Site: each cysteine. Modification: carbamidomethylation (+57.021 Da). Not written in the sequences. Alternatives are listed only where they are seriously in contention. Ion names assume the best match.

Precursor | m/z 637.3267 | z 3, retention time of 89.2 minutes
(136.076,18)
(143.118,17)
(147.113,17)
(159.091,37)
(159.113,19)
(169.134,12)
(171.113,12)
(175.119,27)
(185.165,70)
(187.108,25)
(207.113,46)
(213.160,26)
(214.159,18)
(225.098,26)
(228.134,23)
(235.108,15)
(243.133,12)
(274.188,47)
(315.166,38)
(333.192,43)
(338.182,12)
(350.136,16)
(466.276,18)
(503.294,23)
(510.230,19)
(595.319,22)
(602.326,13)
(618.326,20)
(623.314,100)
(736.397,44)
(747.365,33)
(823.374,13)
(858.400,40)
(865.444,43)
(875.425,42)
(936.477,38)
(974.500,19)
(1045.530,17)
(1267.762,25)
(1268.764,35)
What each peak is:
  143.118 int GL-CO
  147.113 y1
  159.091 imm W
  171.113 int GL
  225.098 b2
  228.134 int VQ
  243.133 int IE
  333.192 y2
  338.182 b3
  503.294 y4
  510.230 b5
  595.319 a6
  618.326 y5
  623.314 b6
  736.397 b7
  747.365 y6
  858.400 y7-NH3
  865.444 b8
  875.425 y7
  936.477 b9
  974.500 y8
  1045.530 y9
ID: SHIDGLIEAVQEDGLWK (99%)
PTMs: none
Explained intensity: 58%
Cleavages seen: 13 of 16
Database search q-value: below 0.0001
Observed mass: 1908.958 Da
Residues whose order the peaks leave open: S1-H2, D4-G5, G14-L15

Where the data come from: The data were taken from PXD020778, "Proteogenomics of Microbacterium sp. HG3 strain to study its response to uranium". The analysed material came from Microbacterium sp. Conditions of this sample: strain: HG3. For digestion, trypsin was used. Measurements were performed with Q Exactive HF as the instrument.